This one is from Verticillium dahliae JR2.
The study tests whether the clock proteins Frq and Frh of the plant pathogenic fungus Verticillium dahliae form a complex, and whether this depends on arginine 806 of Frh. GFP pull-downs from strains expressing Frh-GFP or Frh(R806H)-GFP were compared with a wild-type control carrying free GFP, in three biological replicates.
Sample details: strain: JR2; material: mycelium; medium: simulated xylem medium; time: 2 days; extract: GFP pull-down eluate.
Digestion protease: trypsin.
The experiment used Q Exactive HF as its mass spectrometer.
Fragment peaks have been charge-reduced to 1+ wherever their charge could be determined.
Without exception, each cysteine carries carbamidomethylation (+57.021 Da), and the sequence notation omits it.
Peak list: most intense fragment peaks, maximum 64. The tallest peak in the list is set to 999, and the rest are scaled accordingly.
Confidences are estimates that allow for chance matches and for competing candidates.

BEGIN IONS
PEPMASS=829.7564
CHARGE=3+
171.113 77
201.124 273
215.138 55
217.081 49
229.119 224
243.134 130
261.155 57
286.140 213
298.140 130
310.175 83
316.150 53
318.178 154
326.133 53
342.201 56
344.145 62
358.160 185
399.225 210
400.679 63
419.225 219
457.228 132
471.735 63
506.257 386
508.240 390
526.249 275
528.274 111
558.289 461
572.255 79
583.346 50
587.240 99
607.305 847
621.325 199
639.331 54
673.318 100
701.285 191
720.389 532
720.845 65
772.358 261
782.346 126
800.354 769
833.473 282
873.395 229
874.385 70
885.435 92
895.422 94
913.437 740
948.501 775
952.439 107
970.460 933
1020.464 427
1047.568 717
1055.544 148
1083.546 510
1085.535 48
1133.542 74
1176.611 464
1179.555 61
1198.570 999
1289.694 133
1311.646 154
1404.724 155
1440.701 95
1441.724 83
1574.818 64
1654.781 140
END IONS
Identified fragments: 1198.570 (b11), 970.460 (b9), 607.305 (y6), 948.501 (y9), 800.354 (b7), 913.437 (b8), 1047.568 (y10), 720.389 (y7), 1083.546 (b10), 1176.611 (y11), 506.257 (y5), 833.473 (y8), 201.124 (ID-CO internal), 772.358 (a7), 229.119 (ID internal), 419.225 (y4), 286.140 (GID internal), 399.225 (LGID internal), 701.285 (b6), 358.160 (DLE internal), 1404.724 (y13), 318.178 (y3), 1311.646 (b12), 1055.544 (a10), 1654.781 (b15), 1289.694 (y12), 457.228 (b8^2+), 243.134 (LE internal), 782.346 (b7-H2O), 587.240 (b5), 1440.701 (b13), 895.422 (b8-H2O), 171.113 (LG internal), 720.845 (b13^2+), 1574.818 (y15), 400.679 (b7^2+), 344.145 (EVD internal), 261.155 (y2), 342.201 (IDL internal), 215.138 (IT internal), 326.133 (EVD-H2O internal)
Top candidate: EGREDNVLGIDLEVDLITSTGNK - 0.99
Mods: none | Theoretical neutral mass: 2486.2500 Da | Precursor mass error: -1.1 ppm | Matched intensity: 78% | Bonds covered: 17 of 22 | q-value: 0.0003